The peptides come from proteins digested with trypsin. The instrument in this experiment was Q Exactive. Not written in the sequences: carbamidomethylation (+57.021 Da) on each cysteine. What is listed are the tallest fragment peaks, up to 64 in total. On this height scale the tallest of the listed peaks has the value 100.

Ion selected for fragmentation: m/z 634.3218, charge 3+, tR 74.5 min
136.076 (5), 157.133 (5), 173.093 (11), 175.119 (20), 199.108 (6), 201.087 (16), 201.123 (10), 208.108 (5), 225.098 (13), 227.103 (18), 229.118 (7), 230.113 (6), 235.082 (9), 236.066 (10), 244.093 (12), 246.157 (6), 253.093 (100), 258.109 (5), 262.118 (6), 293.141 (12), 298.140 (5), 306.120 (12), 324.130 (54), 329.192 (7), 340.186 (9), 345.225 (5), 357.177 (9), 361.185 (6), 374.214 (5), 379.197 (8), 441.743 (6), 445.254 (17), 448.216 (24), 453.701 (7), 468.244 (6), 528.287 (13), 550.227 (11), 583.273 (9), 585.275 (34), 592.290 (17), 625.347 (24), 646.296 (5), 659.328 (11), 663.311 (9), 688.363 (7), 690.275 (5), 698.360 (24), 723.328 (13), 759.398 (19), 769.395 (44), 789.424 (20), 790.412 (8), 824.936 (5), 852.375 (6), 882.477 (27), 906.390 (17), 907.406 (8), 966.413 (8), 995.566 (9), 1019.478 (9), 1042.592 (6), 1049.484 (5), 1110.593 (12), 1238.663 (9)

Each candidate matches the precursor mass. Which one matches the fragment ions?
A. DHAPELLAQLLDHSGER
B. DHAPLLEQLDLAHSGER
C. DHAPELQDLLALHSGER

C
How many b and y ions does each candidate match? 12 for A, 10 for B and 20 for C.

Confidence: 99%
Identified fragments:
* 175.119 = y1
* 199.108 = PE-28 internal
* 201.123 = DL-28 internal
* 225.098 = a2
* 227.103 = PE internal
* 229.118 = DL internal
* 235.082 = b2-18
* 244.093 = QD internal
* 253.093 = b2
* 293.141 = y5(2+)
* 298.140 = APE internal
* 306.120 = b3-18
* 324.130 = b3
* 340.186 = PEL internal
* 357.177 = LQD internal
* 361.185 = y3
* 441.743 = y8(2+)
* 448.216 = y4
* 453.701 = b8(2+)
* 468.244 = PELQ internal
* 550.227 = b5
* 583.273 = PELQD internal
* 585.275 = y5
* 663.311 = b6
* 698.360 = y6
* 769.395 = y7
* 789.424 = y14(2+)
* 824.936 = y15(2+)
* 882.477 = y8
* 906.390 = b8
* 995.566 = y9
* 1019.478 = b9
* 1110.593 = y10